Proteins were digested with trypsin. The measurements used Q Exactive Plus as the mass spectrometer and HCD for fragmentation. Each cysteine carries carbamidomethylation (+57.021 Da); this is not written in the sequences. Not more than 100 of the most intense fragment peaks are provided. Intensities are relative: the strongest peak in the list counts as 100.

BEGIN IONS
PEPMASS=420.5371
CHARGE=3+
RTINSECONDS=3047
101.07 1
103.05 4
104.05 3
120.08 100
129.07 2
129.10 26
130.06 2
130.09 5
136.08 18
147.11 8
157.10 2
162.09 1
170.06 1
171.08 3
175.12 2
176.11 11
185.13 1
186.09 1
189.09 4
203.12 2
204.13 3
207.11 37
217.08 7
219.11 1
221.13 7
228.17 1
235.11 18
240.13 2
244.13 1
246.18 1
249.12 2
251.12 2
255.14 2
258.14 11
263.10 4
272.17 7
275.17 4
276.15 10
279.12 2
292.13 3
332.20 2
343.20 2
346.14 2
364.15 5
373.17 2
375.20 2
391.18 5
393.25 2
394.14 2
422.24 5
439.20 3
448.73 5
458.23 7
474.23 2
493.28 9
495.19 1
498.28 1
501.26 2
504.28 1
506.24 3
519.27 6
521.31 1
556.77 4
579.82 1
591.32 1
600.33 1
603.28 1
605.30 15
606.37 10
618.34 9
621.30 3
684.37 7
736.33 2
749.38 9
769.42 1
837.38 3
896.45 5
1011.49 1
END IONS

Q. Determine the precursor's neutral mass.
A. Computed: 1258.589 Da. Method: (m/z − 1.00728) × 3.

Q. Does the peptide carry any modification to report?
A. The answer is no.

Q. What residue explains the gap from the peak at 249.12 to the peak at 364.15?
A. Between the peaks lies a gap of 115.03, matching aspartate (D), for which the residue mass is 115.03.

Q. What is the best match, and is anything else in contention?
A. FTDFMVKDEK (confidence 99%)

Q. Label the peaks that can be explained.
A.
| m/z | ion |
|---|---|
| 120.08 | imm. F |
| 129.10 | y1-H2O |
| 258.14 | y2-H2O |
| 276.15 | y2 |
| 749.38 | y6 |
| 618.34 | y5 |
| 147.11 | y1 |
| 217.08 | internal TD |
| 221.13 | a2 |
| 519.27 | y4 |
| 896.45 | y7 |
| 391.18 | y3 |
| 364.15 | b3 |
| 448.73 | y7(2+) |
| 130.09 | y1-NH3 |
| 556.77 | y9(2+) |
| 263.10 | internal DF |
| 189.09 | internal TD-CO |
| 506.24 | y8(2+) |
| 104.05 | imm. M |
| 251.12 | internal FM-CO |
| 375.20 | y6(2+) |
| 474.23 | internal MVKD |
| 249.12 | b2 |
| 501.26 | y4-H2O |
| 394.14 | internal DFM |
| 343.20 | internal VKD |
| 373.17 | y3-H2O |
| 346.14 | b3-H2O |
| 279.12 | internal FM |
| 600.33 | y5-H2O |
| 228.17 | internal VK |
| 495.19 | internal TDFM |
| 244.13 | internal KD |
| 1011.49 | y8 |
Likely also present: AYIAFAGK (2+), giving y2 204.13, b2 235.11, y3 275.17, y4 422.24, y5 493.28, y7 769.42